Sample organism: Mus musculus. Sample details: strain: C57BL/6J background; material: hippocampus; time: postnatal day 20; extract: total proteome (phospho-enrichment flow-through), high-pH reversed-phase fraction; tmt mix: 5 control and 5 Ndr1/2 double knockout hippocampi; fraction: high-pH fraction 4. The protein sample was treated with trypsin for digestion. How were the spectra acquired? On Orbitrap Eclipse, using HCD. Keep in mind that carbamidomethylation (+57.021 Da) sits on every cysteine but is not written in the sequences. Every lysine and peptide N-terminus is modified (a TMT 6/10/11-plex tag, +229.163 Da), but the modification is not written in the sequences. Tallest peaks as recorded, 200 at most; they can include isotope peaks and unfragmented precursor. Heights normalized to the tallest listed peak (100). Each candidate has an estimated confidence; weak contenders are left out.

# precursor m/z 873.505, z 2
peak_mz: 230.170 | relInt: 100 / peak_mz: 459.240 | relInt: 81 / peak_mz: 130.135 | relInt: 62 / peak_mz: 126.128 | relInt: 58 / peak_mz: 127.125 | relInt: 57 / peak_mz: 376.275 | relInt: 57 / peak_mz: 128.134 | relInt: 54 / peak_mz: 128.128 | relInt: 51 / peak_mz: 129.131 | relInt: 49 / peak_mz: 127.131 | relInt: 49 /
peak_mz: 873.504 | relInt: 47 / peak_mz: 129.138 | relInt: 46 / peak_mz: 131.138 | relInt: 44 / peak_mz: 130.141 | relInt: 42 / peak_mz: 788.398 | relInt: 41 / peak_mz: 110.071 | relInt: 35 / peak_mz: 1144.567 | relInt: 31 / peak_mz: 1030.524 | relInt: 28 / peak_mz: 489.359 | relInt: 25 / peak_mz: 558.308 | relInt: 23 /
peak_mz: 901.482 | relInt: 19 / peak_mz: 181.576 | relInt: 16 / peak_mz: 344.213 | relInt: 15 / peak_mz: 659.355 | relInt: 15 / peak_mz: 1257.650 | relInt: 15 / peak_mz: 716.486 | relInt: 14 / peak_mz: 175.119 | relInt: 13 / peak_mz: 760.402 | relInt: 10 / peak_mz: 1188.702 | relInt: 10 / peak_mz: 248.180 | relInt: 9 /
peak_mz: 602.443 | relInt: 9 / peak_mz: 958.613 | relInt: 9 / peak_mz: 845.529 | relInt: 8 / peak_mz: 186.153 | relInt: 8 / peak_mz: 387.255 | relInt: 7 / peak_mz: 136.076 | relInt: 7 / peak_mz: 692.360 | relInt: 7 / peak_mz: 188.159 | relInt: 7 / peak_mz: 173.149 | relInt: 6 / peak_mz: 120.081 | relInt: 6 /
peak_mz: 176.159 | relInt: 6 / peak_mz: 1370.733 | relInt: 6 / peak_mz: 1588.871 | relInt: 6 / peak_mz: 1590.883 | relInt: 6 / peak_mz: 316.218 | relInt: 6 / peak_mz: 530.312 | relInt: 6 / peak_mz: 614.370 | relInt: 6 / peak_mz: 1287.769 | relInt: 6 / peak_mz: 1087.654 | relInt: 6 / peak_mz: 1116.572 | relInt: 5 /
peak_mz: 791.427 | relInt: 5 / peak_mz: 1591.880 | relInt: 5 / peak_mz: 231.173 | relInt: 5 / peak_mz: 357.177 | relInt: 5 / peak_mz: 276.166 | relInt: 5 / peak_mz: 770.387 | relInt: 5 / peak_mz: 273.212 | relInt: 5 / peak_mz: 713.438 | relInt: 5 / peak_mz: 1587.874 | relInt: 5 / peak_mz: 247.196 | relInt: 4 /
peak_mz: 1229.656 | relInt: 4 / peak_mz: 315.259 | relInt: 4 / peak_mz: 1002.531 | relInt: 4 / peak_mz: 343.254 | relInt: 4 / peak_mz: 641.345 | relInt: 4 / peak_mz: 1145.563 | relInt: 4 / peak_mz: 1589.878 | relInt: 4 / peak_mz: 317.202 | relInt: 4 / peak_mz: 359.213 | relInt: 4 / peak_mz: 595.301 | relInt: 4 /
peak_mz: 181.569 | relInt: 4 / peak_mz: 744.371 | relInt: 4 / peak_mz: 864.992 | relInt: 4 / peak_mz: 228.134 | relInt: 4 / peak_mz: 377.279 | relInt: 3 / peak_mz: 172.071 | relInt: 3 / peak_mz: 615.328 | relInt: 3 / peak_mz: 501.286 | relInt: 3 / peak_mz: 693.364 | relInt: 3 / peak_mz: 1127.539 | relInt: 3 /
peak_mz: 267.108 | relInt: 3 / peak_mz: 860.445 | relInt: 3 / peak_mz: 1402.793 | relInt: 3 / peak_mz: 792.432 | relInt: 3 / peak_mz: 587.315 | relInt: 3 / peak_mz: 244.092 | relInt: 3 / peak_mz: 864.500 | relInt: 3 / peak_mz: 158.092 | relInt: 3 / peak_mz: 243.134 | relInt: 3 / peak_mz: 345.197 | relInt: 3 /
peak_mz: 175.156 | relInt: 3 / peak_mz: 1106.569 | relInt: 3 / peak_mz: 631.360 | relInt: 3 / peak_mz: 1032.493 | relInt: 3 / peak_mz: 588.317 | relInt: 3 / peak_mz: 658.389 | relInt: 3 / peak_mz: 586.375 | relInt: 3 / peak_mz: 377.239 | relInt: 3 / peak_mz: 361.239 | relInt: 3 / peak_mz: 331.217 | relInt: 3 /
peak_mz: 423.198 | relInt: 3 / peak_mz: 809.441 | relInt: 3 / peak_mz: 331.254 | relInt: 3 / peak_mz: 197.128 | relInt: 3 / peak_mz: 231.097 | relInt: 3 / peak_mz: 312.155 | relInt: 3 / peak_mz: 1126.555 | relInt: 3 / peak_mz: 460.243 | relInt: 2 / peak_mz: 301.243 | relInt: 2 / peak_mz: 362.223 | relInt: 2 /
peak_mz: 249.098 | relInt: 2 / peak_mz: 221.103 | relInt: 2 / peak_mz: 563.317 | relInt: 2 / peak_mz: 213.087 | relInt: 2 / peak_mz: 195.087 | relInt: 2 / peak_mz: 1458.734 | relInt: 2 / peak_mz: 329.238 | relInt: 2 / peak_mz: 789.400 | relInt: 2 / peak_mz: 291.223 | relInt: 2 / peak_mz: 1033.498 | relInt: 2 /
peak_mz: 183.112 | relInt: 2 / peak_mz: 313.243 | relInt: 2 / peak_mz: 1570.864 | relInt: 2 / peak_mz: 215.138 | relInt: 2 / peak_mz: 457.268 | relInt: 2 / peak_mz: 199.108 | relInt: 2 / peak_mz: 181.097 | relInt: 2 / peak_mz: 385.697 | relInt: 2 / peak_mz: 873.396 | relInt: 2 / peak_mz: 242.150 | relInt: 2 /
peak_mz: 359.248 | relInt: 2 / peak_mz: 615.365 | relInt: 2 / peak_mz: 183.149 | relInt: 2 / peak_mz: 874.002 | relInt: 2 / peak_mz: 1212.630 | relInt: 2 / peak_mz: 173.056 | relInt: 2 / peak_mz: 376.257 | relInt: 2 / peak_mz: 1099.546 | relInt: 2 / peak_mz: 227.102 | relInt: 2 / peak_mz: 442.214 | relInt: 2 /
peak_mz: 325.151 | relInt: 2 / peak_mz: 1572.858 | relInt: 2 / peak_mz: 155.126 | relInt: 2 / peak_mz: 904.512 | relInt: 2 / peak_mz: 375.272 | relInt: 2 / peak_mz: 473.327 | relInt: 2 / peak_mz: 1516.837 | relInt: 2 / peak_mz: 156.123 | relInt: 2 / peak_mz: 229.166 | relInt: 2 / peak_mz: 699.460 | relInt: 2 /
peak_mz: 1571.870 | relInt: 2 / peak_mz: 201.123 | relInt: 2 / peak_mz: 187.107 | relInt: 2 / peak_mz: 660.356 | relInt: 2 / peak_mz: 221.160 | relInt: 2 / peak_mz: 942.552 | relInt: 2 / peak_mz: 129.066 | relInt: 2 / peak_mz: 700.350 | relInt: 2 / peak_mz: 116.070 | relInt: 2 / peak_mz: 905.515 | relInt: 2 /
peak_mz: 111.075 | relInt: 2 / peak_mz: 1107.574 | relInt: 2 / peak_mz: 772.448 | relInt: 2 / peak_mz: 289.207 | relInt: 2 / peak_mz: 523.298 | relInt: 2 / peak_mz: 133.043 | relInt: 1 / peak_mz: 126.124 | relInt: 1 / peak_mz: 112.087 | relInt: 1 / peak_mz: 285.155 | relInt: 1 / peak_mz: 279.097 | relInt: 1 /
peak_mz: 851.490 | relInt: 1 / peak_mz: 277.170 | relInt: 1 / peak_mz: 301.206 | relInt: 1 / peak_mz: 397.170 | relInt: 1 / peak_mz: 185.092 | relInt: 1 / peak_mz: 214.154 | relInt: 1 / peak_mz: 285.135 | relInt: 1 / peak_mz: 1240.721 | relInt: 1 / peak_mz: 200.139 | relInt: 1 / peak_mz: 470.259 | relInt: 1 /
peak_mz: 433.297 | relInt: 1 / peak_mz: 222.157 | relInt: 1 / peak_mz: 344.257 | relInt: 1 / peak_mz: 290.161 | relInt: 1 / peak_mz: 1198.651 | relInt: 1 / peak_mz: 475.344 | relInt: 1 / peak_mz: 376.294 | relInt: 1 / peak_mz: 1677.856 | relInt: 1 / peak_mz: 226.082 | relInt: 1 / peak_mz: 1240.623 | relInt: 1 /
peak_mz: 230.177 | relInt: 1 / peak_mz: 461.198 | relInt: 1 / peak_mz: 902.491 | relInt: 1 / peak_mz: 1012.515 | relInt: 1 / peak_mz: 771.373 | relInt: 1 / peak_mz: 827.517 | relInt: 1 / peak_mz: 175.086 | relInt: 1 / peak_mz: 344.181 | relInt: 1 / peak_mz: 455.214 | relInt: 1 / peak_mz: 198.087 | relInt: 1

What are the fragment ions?
376.28,y1 +K
489.36,y2 +I
602.44,y3 +L
716.49,y4 +N
845.53,y5 +E
958.61,y6 +L
1087.65,y7 +E
1188.70,y8 +T
1287.77,y9 +V
1402.79,y10 +D
344.21,b1 +N
459.24,b2 +D
558.31,b3 +V
659.36,b4 +T
788.40,b5 +E
901.48,b6 +L
1030.52,b7 +E
1144.57,b8 +N
1257.65,b9 +L
1370.73,b10 +I
359.25,y1-NH3
699.46,y4-NH3
827.52,y5-H2O
442.21,b2-NH3
641.35,b4-H2O
770.39,b5-H2O
771.37,b5-NH3
1012.52,b7-H2O
1126.56,b8-H2O
1127.54,b8-NH3
1240.62,b9-NH3
316.22,a1
530.31,a3
631.36,a4
760.40,a5
1002.53,a7
1116.57,a8
1229.66,a9
864.50,precursor-H2O++
864.99,precursor-NH3++
873.50,precursor++
183.11,internal VT-H2O
200.14,internal NL-CO
201.12,internal VT
213.09,internal TE-H2O
215.14,internal EL-CO
226.08,internal EN-H2O
228.13,internal NL
231.10,internal TE
243.13,internal EL
244.09,internal EN
344.18,internal TEL
357.18,internal LEN
470.26,internal LENL
230.17,whole tag
126.12,reporter ion
126.13,reporter ion
127.13,reporter ion
127.13,reporter ion
128.13,reporter ion
128.13,reporter ion
129.13,reporter ion
129.14,reporter ion
130.14,reporter ion
130.14,reporter ion
131.14,reporter ion
231.17,whole tag iso1
377.28,y1 iso1
460.24,b2 iso1
660.36,b4 iso1
789.40,b5 iso1
874.00,precursor++ iso1
902.49,b6 iso1
1145.56,b8 iso1

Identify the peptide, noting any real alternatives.
NDVTELENLIK [confident, 99%]

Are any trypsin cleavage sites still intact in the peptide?
It has none.

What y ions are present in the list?
y1, y2, y3, y4, y5, y6, y7, y8, y9 and y10.

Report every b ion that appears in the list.
b1, b2, b3, b4, b5, b6, b7, b8, b9 and b10.

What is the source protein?
Swi5-dependent recombination DNA repair protein 1 homolog (Sfr1, Q8BP27), residues 256 to 266.